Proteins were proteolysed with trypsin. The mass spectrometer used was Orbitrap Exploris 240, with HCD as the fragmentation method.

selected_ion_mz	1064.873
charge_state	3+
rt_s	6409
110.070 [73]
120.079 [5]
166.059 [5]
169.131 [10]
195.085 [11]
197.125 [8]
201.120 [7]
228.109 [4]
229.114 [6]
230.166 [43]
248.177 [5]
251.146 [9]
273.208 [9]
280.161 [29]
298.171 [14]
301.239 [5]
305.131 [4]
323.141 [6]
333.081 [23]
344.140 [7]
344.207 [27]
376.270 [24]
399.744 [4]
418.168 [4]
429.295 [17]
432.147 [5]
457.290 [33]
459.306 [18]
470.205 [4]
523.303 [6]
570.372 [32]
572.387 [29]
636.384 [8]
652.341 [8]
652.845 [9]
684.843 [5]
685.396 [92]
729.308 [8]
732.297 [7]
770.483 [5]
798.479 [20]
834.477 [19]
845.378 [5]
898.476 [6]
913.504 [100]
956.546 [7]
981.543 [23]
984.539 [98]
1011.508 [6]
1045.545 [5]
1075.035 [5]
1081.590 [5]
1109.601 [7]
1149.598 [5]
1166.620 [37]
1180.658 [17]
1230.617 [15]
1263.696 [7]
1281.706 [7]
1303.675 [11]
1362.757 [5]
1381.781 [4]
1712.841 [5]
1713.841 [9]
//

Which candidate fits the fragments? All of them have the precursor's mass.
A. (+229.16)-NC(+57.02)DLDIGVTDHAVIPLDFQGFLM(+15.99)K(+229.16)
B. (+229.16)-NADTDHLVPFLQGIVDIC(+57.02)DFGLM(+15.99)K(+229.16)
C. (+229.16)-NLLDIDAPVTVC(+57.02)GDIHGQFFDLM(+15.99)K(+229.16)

Selected: C, (+229.16)-NLLDIDAPVTVC(+57.02)GDIHGQFFDLM(+15.99)K(+229.16). b and y ions matched: 5 for A, 4 for B and 17 for C.

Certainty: very strong, 99%
Ion assignments: 110.070 immonium H, 120.079 immonium F, 169.131 internal PV-CO, 195.085 internal HG, 197.125 internal PV, 201.120 internal VT, 229.114 internal LD, 230.166 cleaved tag, 251.146 internal IH, 280.161 internal PVT-H2O, 298.171 internal PVT, 323.141 internal HGQ, 333.081 internal C(+57.02)GD, 344.140 internal DID, 344.207 b1, 376.270 y1, 418.168 internal TVC(+57.02)G, 429.295 a2, 432.147 internal VC(+57.02)GD, 457.290 b2, 459.306 y2-CH4SO, 470.205 internal HGQF, 523.303 y2, 570.372 b3, 572.387 y3-CH4SO, 636.384 y3, 685.396 b4, 770.483 a5, 798.479 b5, 834.477 y5-CH4SO, 898.476 y5, 913.504 b6, 956.546 a7, 981.543 y6-CH4SO, 984.539 b7, 1045.545 y6, 1081.590 b8, 1109.601 y7-CH4SO, 1166.620 y8-CH4SO, 1180.658 b9, 1230.617 y8, 1263.696 b10-H2O, 1281.706 b10, 1303.675 y9-CH4SO, 1362.757 b11-H2O, 1712.841 b14, 1713.841 b14 isotope